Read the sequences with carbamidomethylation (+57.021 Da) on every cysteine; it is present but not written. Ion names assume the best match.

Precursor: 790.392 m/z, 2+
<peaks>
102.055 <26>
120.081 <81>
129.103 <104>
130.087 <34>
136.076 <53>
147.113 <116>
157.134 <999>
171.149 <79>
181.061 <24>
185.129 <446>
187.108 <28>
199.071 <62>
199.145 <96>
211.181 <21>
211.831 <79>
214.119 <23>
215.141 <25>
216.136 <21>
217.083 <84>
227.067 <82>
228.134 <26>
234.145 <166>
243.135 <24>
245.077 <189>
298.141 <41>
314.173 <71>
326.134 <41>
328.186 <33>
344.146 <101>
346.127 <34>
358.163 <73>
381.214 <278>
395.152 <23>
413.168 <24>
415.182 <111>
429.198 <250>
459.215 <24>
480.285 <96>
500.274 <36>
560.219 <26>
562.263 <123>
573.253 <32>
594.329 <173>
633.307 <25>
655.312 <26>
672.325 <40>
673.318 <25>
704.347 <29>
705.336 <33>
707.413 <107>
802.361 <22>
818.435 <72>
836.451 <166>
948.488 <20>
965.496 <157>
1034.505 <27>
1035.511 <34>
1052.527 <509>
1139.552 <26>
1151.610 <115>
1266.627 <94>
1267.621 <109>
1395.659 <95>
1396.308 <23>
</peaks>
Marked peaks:
  147.11 y1 +K
  234.15 y2 +S
  381.21 y3 +F
  480.29 y4 +V
  594.33 y5 +N
  707.41 y6 +L
  836.45 y7 +E
  965.50 y8 +E
  1052.53 y9 +S
  1151.61 y10 +V
  1266.63 y11 +D
  1395.66 y12 +E
  185.13 b2 +AI
  314.17 b3 +E
  429.20 b4 +D
  129.10 y1-H2O
  130.09 y1-NH3
  216.14 y2-H2O
  818.44 y7-H2O
  1034.51 y9-H2O
  1035.51 y9-NH3
  157.13 a2
  187.11 int(VS)
  199.07 int(SE-H2O)
  214.12 int(NV)
  215.14 int(IE-CO)
  217.08 int(SE)
  227.07 int(ED-H2O)
  228.13 int(LN)
  243.14 int(IE)
  245.08 int(ED)
  326.13 int(EDV-H2O)
  344.15 int(EDV)
  346.13 int(SEE)
  358.16 int(IED)
  102.06 imm. E
  120.08 imm. F
  1267.62 y11 isotope
Interpretation: AIEDVSEELNVFSK (prob. 99%)
Monoisotopic mass: 1578.7777 Da; Explained intensity: 82%; Bond coverage: 12 of 13; From protein: ATP-dependent helicase/deoxyribonuclease subunit B (addB, Q18AP0)

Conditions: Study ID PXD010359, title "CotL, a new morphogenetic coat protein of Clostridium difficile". The sample was obtained from Clostridioides difficile 630. Sample conditions: strain: 630; material: spores; extract: total spore proteins, urea 8 M. Proteolysis: trypsin. Mass spectrometer Q Exactive HF, fragmentation HCD.